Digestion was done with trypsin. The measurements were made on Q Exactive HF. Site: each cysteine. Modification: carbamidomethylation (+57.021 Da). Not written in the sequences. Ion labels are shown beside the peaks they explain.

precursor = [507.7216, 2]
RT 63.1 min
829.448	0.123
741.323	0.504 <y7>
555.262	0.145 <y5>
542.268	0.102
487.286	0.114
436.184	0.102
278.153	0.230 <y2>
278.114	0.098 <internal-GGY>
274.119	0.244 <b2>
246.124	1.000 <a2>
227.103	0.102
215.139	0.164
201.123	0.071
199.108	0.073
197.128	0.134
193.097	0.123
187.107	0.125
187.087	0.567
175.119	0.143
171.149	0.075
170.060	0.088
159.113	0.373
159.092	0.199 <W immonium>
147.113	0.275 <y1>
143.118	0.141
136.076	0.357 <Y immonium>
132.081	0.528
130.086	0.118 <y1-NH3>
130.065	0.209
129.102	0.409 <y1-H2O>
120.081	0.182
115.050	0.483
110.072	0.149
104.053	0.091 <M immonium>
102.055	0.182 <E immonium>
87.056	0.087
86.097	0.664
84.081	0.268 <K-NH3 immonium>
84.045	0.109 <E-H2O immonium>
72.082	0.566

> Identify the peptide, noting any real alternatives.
{"SWGEGGYMK": "confident"}

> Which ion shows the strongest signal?
m/z 246.124 is a2: the first 2 residues (SW), charge 1+, minus CO.